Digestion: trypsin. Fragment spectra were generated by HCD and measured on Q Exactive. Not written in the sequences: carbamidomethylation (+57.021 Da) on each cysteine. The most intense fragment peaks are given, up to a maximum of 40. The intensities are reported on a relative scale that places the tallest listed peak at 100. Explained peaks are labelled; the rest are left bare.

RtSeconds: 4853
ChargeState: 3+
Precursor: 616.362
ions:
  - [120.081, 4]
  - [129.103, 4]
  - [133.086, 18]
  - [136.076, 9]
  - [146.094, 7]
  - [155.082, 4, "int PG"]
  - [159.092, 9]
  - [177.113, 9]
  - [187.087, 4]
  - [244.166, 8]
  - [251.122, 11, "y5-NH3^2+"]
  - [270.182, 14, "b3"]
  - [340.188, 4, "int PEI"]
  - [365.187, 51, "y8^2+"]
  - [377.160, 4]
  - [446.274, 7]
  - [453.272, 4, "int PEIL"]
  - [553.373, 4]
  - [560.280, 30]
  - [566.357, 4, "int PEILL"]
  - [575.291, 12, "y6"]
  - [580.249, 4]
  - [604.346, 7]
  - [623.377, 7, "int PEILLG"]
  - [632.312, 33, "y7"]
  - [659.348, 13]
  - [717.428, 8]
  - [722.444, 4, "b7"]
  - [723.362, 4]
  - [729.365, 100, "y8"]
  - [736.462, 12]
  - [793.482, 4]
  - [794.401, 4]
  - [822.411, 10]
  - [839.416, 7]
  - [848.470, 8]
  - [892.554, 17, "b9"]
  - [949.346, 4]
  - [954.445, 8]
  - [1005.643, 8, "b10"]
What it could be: {"LGVPEILLGIIPGGGGTQR": "90%"}
Elemental formula: C83H143N23O24 | Matched intensity: 56% | Bonds covered: 7 of 18 | Order not fixed by the main ion series: L1-V3, P4-L7, L8-G9, G14-R19